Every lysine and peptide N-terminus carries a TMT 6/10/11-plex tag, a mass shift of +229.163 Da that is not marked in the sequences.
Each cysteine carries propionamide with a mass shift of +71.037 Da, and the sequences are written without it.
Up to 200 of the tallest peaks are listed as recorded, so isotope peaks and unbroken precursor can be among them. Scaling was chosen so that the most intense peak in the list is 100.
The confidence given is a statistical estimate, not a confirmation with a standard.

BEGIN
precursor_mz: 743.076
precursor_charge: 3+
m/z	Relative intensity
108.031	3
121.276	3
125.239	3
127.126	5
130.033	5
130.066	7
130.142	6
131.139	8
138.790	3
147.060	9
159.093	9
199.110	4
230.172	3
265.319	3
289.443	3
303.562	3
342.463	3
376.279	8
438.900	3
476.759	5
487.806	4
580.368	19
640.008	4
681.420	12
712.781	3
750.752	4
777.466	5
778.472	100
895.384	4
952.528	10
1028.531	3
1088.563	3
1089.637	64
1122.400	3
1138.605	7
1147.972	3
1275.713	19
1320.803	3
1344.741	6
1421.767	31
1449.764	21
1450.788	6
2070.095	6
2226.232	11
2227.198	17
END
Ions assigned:
y1 +K	376.279
y3 +GF	580.368
y4 +T	681.420
y5 +P	778.472
y6 +C	952.528
y6(2+)	476.759
y7 +W	1138.605
b6(2+)	487.806
b7 +D	1089.637
b8 +W	1275.713
b9 +C	1449.764
a9	1421.767
internal PT	199.110
immonium W	159.093
intact tag	230.172
reporter	127.126
reporter	130.142
reporter	131.139
Putative peptide: RTIQFVDWCPTGFK
Estimated probability: 0.99
Elemental formula: C98[13C]8H161N23[15N]2O25S
Calculated monoisotopic mass: 2226.2025 Da
Intensity explained: 72%
Bond coverage: 7 of 13
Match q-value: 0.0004
Observed mass: 2226.206 Da

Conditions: The origin of the sample is Mus musculus. The sample: material: brain myelin; mixed conditions: wild type and FA2H knockout at 6, 13 and 17 months. Peptides were generated by digestion with trypsin. Instrument of acquisition: LTQ Orbitrap Velos. Note that fragments of known charge are reported as if singly charged.